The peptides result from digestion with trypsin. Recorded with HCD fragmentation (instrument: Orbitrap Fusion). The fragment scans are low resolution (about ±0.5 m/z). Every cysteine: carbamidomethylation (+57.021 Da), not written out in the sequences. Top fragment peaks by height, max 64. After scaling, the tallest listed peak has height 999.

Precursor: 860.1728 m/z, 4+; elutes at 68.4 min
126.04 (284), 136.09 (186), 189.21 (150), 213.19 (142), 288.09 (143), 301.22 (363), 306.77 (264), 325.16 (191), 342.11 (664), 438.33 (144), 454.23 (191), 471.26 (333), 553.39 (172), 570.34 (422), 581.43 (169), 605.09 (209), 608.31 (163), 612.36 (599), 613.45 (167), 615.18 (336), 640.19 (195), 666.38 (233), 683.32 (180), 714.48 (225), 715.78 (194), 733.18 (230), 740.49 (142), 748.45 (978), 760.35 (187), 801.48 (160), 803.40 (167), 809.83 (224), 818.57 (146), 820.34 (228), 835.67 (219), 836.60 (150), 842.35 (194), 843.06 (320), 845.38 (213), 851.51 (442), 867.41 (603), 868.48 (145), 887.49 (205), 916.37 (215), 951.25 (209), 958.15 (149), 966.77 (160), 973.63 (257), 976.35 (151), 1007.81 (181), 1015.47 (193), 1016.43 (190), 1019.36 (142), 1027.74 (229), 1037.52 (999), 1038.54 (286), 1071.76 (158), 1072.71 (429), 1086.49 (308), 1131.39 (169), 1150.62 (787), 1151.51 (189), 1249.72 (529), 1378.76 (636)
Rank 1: VICQGITGSQ[Deamidated]GSFHTQQAIEYGTKMVGGVTPGK
Posterior probability: 25%
Lower-ranked matches: VICQGITGSQGSFHTQ[Deamidated]QAIEYGTKMVGGVTPGK 20%; VICQ[Deamidated]GITGSQGSFHTQQAIEYGTKMVGGVTPGK 20%; VICQGITGSQGSFHTQQ[Deamidated]AIEYGTKMVGGVTPGK 10%
Positional isomers that this scan does not fully resolve.
Explained peaks for the first candidate: y_3 301.22, y_7 615.18, y_8 714.48, y_9 845.38, y_10 973.63, b_2 213.19, b_20^2 1072.71, b_16-H2O^2 843.06, a_8 801.48, b_9 or b_17^2 916.37, immonium Y 136.09